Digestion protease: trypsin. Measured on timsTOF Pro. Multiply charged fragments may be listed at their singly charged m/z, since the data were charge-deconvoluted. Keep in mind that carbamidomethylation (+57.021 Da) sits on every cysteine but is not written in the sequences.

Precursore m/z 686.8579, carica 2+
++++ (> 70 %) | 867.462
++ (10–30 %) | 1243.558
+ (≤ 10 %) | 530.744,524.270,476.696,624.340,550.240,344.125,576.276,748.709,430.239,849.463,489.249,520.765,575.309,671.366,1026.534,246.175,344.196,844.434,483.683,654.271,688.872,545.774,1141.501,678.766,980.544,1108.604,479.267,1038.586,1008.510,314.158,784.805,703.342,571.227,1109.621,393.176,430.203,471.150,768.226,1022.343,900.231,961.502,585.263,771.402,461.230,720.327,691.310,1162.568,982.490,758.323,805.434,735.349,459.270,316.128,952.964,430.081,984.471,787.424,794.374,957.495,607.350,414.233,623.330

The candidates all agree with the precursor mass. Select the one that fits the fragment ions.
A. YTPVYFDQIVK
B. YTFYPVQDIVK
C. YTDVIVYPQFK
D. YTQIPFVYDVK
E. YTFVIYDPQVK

Chosen: D (YTQIPFVYDVK). Counting the matched b and y ions gives 1 for A, 1 for B, 1 for C, 5 for D and 2 for E.

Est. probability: 0.99
Fragment ions: 867.462 [y7], 524.270 [y4], 344.196 [PFV internal], 980.544 [y8], 1108.604 [y9], 393.176 [b3]